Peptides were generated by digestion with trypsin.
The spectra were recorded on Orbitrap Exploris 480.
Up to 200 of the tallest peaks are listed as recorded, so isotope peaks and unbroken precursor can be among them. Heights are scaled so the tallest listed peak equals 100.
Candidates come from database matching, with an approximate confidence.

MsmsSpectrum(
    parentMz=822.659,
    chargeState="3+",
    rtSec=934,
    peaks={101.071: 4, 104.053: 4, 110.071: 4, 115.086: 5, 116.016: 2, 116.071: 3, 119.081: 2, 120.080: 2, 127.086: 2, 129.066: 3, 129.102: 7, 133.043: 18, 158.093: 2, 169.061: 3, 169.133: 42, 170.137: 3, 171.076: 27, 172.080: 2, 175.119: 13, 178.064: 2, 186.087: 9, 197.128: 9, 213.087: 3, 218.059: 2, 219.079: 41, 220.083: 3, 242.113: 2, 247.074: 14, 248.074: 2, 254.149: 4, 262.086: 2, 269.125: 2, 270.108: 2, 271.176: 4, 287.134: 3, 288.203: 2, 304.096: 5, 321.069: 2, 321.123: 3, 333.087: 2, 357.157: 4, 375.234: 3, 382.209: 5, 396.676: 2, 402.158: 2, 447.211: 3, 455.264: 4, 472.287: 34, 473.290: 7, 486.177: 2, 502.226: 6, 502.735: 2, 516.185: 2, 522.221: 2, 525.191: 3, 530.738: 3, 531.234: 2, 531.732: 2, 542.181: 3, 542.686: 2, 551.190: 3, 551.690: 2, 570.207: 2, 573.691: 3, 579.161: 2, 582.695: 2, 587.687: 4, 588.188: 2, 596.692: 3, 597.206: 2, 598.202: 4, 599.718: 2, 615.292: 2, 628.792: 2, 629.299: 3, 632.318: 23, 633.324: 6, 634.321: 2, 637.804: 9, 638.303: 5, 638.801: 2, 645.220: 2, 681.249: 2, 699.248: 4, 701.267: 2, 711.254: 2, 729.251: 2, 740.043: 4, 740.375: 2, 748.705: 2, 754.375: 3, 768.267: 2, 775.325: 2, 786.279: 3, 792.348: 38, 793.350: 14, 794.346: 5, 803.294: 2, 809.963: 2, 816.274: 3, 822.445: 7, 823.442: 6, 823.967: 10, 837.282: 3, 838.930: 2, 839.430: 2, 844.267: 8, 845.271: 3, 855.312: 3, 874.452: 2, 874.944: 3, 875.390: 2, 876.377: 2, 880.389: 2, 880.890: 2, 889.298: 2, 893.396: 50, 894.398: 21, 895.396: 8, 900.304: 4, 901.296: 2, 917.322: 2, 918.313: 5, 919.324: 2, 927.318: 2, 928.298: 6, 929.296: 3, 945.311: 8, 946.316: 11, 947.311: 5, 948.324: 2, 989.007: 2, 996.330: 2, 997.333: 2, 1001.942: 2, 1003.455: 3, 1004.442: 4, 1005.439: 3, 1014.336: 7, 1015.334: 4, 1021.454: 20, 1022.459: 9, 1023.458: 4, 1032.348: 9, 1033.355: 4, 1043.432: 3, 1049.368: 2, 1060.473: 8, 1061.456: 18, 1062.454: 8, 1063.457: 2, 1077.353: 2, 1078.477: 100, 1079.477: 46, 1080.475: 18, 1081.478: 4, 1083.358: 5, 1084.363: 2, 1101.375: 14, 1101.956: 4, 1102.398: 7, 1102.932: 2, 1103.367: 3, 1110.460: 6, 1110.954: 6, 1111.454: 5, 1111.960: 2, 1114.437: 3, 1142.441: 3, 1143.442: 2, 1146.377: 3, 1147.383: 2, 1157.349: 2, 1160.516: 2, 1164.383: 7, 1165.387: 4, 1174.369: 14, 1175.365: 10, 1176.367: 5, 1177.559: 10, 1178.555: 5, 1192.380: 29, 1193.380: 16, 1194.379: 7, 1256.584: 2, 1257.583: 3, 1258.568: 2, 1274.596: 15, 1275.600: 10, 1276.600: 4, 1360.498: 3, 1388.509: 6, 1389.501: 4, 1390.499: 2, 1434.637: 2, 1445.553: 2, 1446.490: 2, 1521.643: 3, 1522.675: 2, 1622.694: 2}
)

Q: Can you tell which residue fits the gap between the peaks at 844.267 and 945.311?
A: The residue mass of threonine (T) is 101.048, which matches the gap of 101.044.

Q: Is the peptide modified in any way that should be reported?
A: Yes: carbamidomethylation on C4, carbamidomethylation on C10, carbamidomethylation on C16 and carbamidomethylation on C17.

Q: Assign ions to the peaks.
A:
  175.119 y1
  288.203 y2
  375.234 y3
  472.287 y4
  632.318 y5
  792.348 y6
  396.676 y6 2+
  893.396 y7
  1021.454 y8
  1078.477 y9
  1274.596 y11
  637.804 y11 2+
  1434.637 y12
  1521.643 y13
  1622.694 y14
  880.389 y15 2+
  1110.460 y19 2+
  247.074 b2
  304.096 b3
  844.267 b7
  945.311 b8
  1032.348 b9
  1192.380 b10
  596.692 b10 2+
  645.220 b11 2+
  1388.509 b12
  158.093 y1-NH3
  271.176 y2-NH3
  455.264 y4-NH3
  615.292 y5-NH3
  775.325 y6-NH3
  875.390 y7-H2O
  876.377 y7-NH3
  1003.455 y8-H2O
  502.226 y8-H2O 2+
  1060.473 y9-H2O
  1061.456 y9-NH3
  530.738 y9-H2O 2+
  1160.516 y10-NH3
  1256.584 y11-H2O
  1257.583 y11-NH3
  628.792 y11-H2O 2+
  928.298 b8-NH3
  1014.336 b9-H2O
  1174.369 b10-H2O
  587.687 b10-H2O 2+
  219.079 a2
  816.274 a7
  917.322 a8
  1164.383 a10
  1360.498 a12
  169.133 internal PV-CO
  186.087 internal GQ
  197.128 internal PV
  218.059 internal GC[Carbamidomethyl]
  254.149 internal PVG
  262.086 internal TC[Carbamidomethyl]
  269.125 internal GQT-H2O
  287.134 internal GQT
  321.069 internal C[Carbamidomethyl]C[Carbamidomethyl]
  333.087 internal GC[Carbamidomethyl]D
  357.157 internal C[Carbamidomethyl]PV
  382.209 internal PVGQ
  486.177 internal HTSC[Carbamidomethyl]
  101.071 immonium Q
  104.053 immonium M
  110.071 immonium H
  133.043 immonium C(cam)
  170.137 internal PV-CO M+1
  220.083 a2 M+1
  473.290 y4 M+1
  588.188 b10-H2O 2+ M+1
  629.299 y11-H2O 2+ M+1
  633.324 y5 M+1
  638.303 y11 2+ M+1
  638.801 y11 2+ M+2
  793.350 y6 M+1
  845.271 b7 M+1
  880.890 y15 2+ M+1
  894.398 y7 M+1
  895.396 y7 M+2
  929.296 b8-NH3 M+1
  1015.334 b9-H2O M+1
  1022.459 y8 M+1
  1023.458 y8 M+2
  1033.355 b9 M+1
  1062.454 y9-NH3 M+1
  1063.457 y9-NH3 M+2
  1079.477 y9 M+1
  1080.475 y9 M+2
  1081.478 y9 M+3
  1110.954 y19 2+ M+1
  1111.454 y19 2+ M+2
  1111.960 y19 2+ M+3
  1165.387 a10 M+1
  1175.365 b10-H2O M+1
  1176.367 b10-H2O M+2
  1193.380 b10 M+1
  1194.379 b10 M+2
  1275.600 y11 M+1
  1276.600 y11 M+2
  1389.501 b12 M+1
  1390.499 b12 M+2

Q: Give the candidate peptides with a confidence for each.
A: DMGC[Carbamidomethyl]DQHTSC[Carbamidomethyl]PVGQTC[Carbamidomethyl]C[Carbamidomethyl]PSLR [99%]

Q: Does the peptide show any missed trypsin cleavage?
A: The peptide contains none.

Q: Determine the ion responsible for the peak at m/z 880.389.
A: The signal at m/z 880.389 corresponds to y15 2+, namely the last 15 residues (HTSCPVGQTCCPSLR), charge 2+.